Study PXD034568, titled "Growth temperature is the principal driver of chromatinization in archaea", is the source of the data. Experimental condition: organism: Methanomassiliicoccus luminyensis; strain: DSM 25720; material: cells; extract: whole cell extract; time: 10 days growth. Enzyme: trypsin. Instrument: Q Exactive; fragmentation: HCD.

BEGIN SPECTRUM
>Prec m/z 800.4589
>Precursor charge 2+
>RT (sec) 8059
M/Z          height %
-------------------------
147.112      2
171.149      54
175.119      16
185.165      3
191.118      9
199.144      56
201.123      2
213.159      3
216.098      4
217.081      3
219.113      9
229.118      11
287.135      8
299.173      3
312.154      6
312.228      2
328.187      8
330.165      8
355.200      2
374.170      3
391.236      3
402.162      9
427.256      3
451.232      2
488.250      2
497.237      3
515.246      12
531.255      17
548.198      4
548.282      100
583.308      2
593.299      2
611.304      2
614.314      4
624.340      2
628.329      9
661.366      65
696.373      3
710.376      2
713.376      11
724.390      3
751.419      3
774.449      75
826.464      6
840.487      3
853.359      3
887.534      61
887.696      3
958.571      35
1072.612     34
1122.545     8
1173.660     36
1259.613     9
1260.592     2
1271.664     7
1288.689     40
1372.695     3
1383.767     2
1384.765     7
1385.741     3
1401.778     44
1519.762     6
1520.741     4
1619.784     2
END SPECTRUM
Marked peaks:
ion	m/z
y1+	175.119
y3+	451.232
y4+	548.282
y5+	661.366
y6+	774.449
y7+	887.534
y8+	958.571
y9+	1072.612
y10+	1173.660
y11+	1288.689
y12+	1401.778
b2+	199.144
b3+	312.228
b4+	427.256
b7+	713.376
b8+	826.464
y2-NH3+	287.135
y4-NH3+	531.255
y11-NH3+	1271.664
y12-H2O+	1383.767
b6-H2O+	624.340
a2+	171.149
internal VL-CO	185.165
internal LD-CO	201.123
internal VL	213.159
internal TN	216.098
internal DT	217.081
internal LD	229.118
internal NAL	299.173
internal LDT-H2O	312.154
internal VLD	328.187
internal LDT	330.165
internal PFE	374.170
internal DTNA	402.162
Candidate sequences: {"VVLDTNALLLPFER": 0.99}
Chemical formula: C74H122N18O21
Bonds covered: 11 of 13
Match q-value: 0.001
Measured neutral mass: 1598.903 Da
Order not fixed by the main ion series: F12-E13